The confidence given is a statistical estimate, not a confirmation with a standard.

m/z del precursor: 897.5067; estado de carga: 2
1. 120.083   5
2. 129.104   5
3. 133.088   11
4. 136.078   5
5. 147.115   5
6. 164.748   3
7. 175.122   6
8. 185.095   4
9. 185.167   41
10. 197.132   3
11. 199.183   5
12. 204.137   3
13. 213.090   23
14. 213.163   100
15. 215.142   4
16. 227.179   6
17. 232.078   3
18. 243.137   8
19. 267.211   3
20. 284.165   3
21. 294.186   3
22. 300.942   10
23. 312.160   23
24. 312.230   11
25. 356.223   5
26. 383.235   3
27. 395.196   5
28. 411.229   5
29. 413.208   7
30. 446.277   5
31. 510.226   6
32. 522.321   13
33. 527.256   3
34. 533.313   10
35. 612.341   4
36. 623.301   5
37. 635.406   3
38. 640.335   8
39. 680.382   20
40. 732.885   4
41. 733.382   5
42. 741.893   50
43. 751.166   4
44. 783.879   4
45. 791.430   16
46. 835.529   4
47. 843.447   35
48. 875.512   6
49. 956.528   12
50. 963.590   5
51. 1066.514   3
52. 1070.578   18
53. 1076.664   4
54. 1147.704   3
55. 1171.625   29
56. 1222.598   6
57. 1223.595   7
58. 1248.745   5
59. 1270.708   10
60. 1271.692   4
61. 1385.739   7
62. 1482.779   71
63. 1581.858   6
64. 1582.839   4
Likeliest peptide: VIVPDVTNLYFSSLAR
P(correct): 0.99
Modified residues: none
Molecular formula: C83H132N20O24
Calculated monoisotopic mass: 1792.9723 Da
Precursor error: +14.8 ppm
Species: Carnobacterium divergens
Measured neutral mass: 1792.999 Da
Residues whose order the peaks leave open: V1-I2, S13-A15
Matched peaks:
  120.083 imm F
  136.078 imm Y
  175.122 y(1)
  185.095 PD-CO internal
  185.167 a(2)
  197.132 VP internal
  213.090 PD internal
  213.163 b(2)
  312.160 VPD internal
  312.230 b(3)
  411.229 VPDV internal
  413.208 PDVT internal
  446.277 y(4)
  527.256 PDVTN internal
  533.313 y(5)
  640.335 PDVTNL internal
  680.382 y(6)
  732.885 y(13)-H2O++
  733.382 y(13)-NH3++
  741.893 y(13)++
  791.430 y(14)++
  843.447 y(7)
  956.528 y(8)
  1070.578 y(9)
  1171.625 y(10)
  1270.708 y(11)
  1385.739 y(12)
  1482.779 y(13)
  1581.858 y(14)

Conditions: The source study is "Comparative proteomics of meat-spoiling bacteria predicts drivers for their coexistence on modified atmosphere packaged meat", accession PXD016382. The sample: material: bacterial cells; medium: meat simulation medium; time: exponential growth phase. Proteins were cut into peptides with trypsin. Peptides were fragmented with HCD and the spectra were recorded on Q Exactive HF-X.